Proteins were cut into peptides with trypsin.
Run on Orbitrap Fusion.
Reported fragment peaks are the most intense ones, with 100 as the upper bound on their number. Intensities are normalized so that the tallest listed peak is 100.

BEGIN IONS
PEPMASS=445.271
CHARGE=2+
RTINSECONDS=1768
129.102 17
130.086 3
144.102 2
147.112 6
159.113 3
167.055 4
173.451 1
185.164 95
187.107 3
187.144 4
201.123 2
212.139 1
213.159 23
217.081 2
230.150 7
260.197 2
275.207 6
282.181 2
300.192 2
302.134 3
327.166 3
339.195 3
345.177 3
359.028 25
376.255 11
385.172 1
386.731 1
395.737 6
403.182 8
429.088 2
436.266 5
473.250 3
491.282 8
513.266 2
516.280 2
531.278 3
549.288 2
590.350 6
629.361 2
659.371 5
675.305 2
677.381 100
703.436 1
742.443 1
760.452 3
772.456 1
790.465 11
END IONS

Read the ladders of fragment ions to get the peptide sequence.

The precursor has m/z 445.271 and charge 2+, which gives a neutral mass of 888.527 Da.

y ladder (C-terminus first), start = water + proton (19.018):
y1 147.112: +128.094 = K
y2 275.207: +128.095 = K
y3 376.255: +101.048 = T
y4 491.282: +115.027 = D
y5 590.350: +99.068 = V
y6 677.381: +87.031 = S
y7 790.465: +113.084 = L/I
Delta (MH+ - last y): 99.07 = V

b ladder (N-terminus first), start = proton (1.007):
b2 213.159: +212.152 = a gap consistent with L/I + V
b3 300.192: +87.033 = S

The peptide that matches is VISVDTKK, with a calculated mass of 888.528 Da. The steps do not tell L from I, so the letters chosen there are not shown by the ladders.

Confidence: confident
Marked peaks:
y1-H2O+: 129.102
y1-NH3+: 130.086
y1+: 147.112
int SV-CO: 159.113
a2+: 185.164
int SV: 187.107
int IS: 201.123
int TK-H2O: 212.139
b2+: 213.159
int DT: 217.081
int TK: 230.150
y2+: 275.207
b3-H2O+: 282.181
b3+: 300.192
int SVD: 302.134
int DTK-H2O: 327.166
y6++: 339.195
int DTK: 345.177
y3+: 376.255
y7-H2O++: 386.731
y7++: 395.737
int SVDT: 403.182
parent-H2O++: 436.266
y4+: 491.282
y5+: 590.350
y6-H2O+: 659.371
y6+: 677.381
y7-H2O+: 772.456
y7+: 790.465